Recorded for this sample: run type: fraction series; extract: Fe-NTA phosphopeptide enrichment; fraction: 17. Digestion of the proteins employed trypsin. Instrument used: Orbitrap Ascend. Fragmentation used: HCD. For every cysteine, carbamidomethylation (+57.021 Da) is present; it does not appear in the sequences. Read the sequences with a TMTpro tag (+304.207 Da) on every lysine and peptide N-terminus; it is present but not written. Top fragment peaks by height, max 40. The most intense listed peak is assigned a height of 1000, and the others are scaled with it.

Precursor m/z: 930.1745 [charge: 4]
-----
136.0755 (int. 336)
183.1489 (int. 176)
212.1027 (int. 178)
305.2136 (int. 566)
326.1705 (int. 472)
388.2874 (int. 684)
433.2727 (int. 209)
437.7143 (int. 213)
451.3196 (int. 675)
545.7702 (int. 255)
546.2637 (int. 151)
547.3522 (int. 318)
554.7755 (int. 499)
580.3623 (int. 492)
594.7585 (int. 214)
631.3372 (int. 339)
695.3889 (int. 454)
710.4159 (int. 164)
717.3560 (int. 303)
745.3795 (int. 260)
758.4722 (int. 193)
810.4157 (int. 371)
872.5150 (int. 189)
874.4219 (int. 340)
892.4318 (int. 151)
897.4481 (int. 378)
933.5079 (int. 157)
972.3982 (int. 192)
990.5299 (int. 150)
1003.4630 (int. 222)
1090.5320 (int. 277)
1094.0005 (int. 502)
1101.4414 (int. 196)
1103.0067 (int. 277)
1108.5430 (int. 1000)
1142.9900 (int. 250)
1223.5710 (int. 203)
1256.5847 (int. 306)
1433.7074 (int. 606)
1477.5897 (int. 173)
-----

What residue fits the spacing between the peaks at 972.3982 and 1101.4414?
The two peaks differ by 129.0432; this matches glutamate (E), residue mass 129.0426.

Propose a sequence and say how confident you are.
GAS[+79.9663]ENEEEDDDYNKPLDPNSDDEK
Posterior probability: 99%

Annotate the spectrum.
{"imm(Y)": 136.0755, "int(PN)": 212.1027, "tag ion": 305.2136, "int(PLD)": 326.1705, "b2": 433.2727, "y1": 451.3196, "y7-H2O(2+)": 545.7702, "y7-NH3(2+)": 546.2637, "int(NK)": 547.3522, "y7(2+)": 554.7755, "y2": 580.3623, "b4-H3PO4": 631.3372, "y3": 695.3889, "int(YNK)": 710.4159, "y10(2+)": 717.3560, "b5-H3PO4": 745.3795, "int(KPLD)": 758.4722, "y4": 810.4157, "b6-H3PO4": 874.4219, "y5": 897.4481, "y11(2+)": 933.5079, "b6": 972.3982, "y12(2+)": 990.5299, "b7-H3PO4": 1003.4630, "y7-H2O": 1090.5320, "b14-H3PO4(2+)": 1094.0005, "b7": 1101.4414, "y7": 1108.5430, "b14(2+)": 1142.9900, "y8": 1223.5710, "b17-H3PO4(2+)": 1256.5847, "y10": 1433.7074, "b11-H3PO4": 1477.5897}

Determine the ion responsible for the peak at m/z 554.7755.
The ion y7(2+) accounts for m/z 554.7755: the last 7 residues (PNSDDEK), charge 2+.

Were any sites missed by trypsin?
Zero.